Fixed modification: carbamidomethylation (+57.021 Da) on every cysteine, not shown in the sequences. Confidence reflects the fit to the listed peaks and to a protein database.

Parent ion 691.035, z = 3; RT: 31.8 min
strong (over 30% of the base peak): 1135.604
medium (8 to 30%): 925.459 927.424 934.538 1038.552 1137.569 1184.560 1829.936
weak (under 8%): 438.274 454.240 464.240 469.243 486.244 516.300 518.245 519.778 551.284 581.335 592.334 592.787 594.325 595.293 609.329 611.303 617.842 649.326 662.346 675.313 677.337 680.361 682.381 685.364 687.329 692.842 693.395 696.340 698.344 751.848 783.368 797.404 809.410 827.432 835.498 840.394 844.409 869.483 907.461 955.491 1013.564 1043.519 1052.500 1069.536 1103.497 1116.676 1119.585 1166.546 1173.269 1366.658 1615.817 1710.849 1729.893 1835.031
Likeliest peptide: AGLTLLEHVPISGSTMTSTR
Certainty: very high, 99%
Other possibilities: none in contention
Chemical formula: C88H151N25O30S | Calculated mass: 2070.0779 Da | Matched intensity: 23% | Backbone bonds with an ion: 10 of 19 | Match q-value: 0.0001 | Measured neutral mass: 2070.083 Da
Peak labels:
m/z 438.274: b5-H2O
m/z 464.240: y4
m/z 516.300: b10²⁺
m/z 595.293: y5
m/z 685.364: parent-NH3³⁺
m/z 696.340: y6
m/z 783.368: y7
m/z 840.394: y8
m/z 927.424: y9
m/z 934.538: b9
m/z 1013.564: b10-H2O
m/z 1137.569: y11
m/z 1615.817: y15
m/z 1829.936: y17
Likely also present: FVPLQDTISSFK, 2+, precursor 691.37. Ions: y5 581.335, y6 682.381, y7 797.404, y9 1038.552, y10 1135.604

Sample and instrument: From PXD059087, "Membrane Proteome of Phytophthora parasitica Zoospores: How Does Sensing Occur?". The biological material was derived from Phytophthora nicotianae. Sample conditions: material: zoospore flagella membrane fraction; time: zoospore stage; medium: V8 liquid medium, then 2% water agar for 7 days, zoospores released in water; extract: membrane-enriched (Mem-PER), SDS-PAGE gel band in-gel tryptic digest. Proteins were proteolysed with trypsin. Instrument: timsTOF Pro.